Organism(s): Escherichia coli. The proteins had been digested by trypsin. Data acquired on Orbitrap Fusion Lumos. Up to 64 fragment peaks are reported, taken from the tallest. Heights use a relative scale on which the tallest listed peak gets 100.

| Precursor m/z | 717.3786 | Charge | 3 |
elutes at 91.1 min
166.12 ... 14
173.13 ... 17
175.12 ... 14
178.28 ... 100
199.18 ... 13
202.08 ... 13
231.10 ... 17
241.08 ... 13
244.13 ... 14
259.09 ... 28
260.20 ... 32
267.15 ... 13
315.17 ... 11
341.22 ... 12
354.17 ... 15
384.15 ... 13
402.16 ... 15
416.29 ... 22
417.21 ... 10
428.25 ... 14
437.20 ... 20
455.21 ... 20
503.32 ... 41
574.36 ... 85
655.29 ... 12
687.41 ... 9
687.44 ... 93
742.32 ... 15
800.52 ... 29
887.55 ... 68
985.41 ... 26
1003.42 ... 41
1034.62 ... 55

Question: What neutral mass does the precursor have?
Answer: The expression (m/z − 1.00728) × 3 evaluates to 2149.114 Da.

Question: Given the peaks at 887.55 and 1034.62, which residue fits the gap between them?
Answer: Gap: 147.07 | Match: phenylalanine (F) | Residue mass: 147.07

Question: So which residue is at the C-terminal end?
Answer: Lysine (K).

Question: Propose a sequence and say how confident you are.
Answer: {"EELTEASNELFSLIASGVIK": "confident, 99%"}

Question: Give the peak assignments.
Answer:
ion	m/z
y7+	687.44
y6+	574.36
y9+	887.55
y10+	1034.62
y5+	503.32
b9+	1003.42
y2+	260.20
y8+	800.52
b2+	259.09
b9-H2O+	985.41
y4+	416.29
b4-H2O+	455.21
a2+	231.10
internal EASN	402.16
b7-H2O+	742.32
b3-H2O+	354.17
internal SGV	244.13
b2-H2O+	241.08
internal SN	202.08
b6-H2O+	655.29
internal ASGV	315.17